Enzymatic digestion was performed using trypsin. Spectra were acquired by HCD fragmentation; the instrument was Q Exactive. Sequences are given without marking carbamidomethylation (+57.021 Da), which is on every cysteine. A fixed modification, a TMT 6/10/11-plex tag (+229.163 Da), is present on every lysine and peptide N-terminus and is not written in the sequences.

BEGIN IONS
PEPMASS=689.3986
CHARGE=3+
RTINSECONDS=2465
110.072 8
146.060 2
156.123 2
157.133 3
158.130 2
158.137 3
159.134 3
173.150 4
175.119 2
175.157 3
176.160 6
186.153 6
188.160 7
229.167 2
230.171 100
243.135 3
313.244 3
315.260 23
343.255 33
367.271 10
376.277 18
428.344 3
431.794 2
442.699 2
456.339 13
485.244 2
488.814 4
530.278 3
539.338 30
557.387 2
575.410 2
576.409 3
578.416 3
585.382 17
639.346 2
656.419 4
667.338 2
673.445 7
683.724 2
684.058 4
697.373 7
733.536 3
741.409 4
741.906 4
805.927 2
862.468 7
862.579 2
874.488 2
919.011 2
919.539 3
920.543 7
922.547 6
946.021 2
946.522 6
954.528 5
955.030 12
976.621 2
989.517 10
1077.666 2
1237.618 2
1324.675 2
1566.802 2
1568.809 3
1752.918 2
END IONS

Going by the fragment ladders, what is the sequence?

The precursor m/z of 689.3986 at charge 3+ translates to a neutral mass of 2065.174 Da.

y series read C-terminus first; origin at water plus a proton (19.018):
y1 376.277: +357.259 = K(+229.16)
y2 733.536: +357.259 = K(+229.16)
y3 862.579: +129.043 = E
y4 976.621: +114.042 = N
y5 1077.666: +101.045 = T
End of the y ladder to MH+: 988.52 = residues not identified by this step

b series, N-terminal residue first, counted from a proton (1.007):
b1 343.255: +342.248 = L/I with the terminal +229.16
b2 456.339: +113.084 = L/I
b3 585.382: +129.043 = E
b4 656.419: +71.037 = A
b 874.488: +218.069 = a mass that would fit A + M(+15.99), or M + S
b 989.517: +115.029 = D

So far the sequence reads LLEA<gap 218.069>DTNEKK, with masses in place of the unread parts. L is written for L/I.

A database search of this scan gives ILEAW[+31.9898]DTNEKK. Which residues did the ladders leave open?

W[+31.9898] weighs 218.069, for the gap of 218.069.
The peptide's calculated mass is 2065.166 Da.

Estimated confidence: 0.90
Peak annotations:
376.277,y1
733.536,y2
367.271,y2(2+)
862.579,y3
431.794,y3(2+)
976.621,y4
488.814,y4(2+)
1077.666,y5
539.338,y5(2+)
741.409,y8(2+)
805.927,y9(2+)
862.468,y10(2+)
343.255,b1
456.339,b2
585.382,b3
656.419,b4
874.488,b5
989.517,b6
697.373,y7-NH3(2+)
315.260,a1
428.344,a2
557.387,a3
683.724,p-NH3(3+)
243.135,internal-LE
230.171,intact tag
684.058,p-NH3(3+)+i
741.906,y8(2+)+i